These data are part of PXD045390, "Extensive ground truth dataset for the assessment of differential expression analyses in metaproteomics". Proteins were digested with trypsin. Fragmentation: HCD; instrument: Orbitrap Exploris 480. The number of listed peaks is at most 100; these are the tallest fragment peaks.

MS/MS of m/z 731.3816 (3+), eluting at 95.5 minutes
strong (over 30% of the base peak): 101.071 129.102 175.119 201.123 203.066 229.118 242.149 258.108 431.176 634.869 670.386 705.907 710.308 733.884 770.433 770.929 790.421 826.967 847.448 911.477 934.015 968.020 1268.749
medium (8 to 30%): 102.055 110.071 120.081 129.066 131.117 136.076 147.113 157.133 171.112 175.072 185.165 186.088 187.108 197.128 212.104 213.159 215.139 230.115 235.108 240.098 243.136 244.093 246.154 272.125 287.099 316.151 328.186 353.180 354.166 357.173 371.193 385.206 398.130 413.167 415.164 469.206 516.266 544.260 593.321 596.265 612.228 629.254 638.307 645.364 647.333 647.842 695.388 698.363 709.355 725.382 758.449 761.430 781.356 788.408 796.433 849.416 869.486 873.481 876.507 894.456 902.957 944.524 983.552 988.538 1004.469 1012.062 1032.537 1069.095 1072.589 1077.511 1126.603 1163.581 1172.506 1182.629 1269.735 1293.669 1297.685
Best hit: QEIQNLATETGISISEFRR (confidence 0.99)
PTMs: none; Calculated monoisotopic mass: 2191.1233 Da; Mass error: -0.2 ppm; Bond coverage: 9 of 18; Residues whose order the peaks leave open: E9-R18
Assignments:
- 101.071: a1
- 102.055: immonium E
- 120.081: immonium F
- 175.119: y1
- 230.115: a2
- 240.098: b2-H2O
- 258.108: b2
- 353.180: b3-H2O
- 354.166: b3-NH3
- 371.193: b3
- 596.265: b5-NH3
- 647.842: y11^2
- 698.363: y12^2
- 709.355: b6-NH3
- 725.382: prec-H2O^3
- 733.884: y13^2
- 790.421: y14^2
- 847.448: y15^2
- 902.957: y16-NH3^2
- 911.477: y16^2
- 968.020: y17^2
- 1032.537: y18^2